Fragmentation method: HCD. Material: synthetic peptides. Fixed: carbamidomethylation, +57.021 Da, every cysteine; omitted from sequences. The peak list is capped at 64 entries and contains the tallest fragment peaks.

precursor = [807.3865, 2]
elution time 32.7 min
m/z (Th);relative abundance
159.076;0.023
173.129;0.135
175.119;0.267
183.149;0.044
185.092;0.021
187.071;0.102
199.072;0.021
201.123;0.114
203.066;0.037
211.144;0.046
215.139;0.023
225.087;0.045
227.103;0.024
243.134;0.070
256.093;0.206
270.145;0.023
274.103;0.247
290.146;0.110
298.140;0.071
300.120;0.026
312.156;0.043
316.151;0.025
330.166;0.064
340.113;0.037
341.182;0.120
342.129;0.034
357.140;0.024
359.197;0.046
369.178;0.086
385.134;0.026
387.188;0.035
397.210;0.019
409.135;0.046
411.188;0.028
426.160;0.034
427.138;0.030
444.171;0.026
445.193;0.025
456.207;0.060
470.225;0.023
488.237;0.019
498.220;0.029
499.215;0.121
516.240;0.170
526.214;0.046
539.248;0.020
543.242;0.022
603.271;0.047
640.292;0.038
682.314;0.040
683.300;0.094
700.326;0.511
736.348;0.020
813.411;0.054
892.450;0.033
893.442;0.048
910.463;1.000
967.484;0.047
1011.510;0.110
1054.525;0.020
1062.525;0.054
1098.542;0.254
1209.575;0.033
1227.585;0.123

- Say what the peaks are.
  {"y(1)": 175.119, "y(2)": 290.146, "y(6)": 700.326, "y(7)": 813.411, "y(8)": 910.463, "y(11)": 1227.585, "b(2)": 187.071, "b(3)": 274.103, "b(4)": 387.188, "y(4)-NH3": 499.215, "y(6)-H2O": 682.314, "y(6)-NH3": 683.300, "y(8)-H2O": 892.450, "y(8)-NH3": 893.442, "y(11)-H2O": 1209.575, "b(3)-H2O": 256.093, "b(4)-H2O": 369.178, "b(5)-H2O": 498.220, "a(2)": 159.076, "int. SL-CO": 173.129, "int. PL-CO": 183.149, "int. PS": 185.092, "int. SL": 201.123, "int. DS": 203.066, "int. PL": 211.144, "int. LE-CO": 215.139, "int. PE": 227.103, "int. LE": 243.134, "int. DSL-H2O": 298.140, "int. SLE-H2O": 312.156, "int. DSL": 316.151, "int. SLE": 330.166, "int. PED": 342.129, "int. PSPE": 411.188, "int. DSLE": 445.193, "int. PSPED": 526.214}

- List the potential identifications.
    ADSLESTPLPSPEDR (prob. 0.99)

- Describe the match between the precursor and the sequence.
  The mass error is +0.2 ppm, as the calculated m/z is 807.3863.

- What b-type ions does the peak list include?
  b2, b3 and b4.

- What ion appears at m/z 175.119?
  m/z 175.119 is y(1): the last residue (R), charge 1+.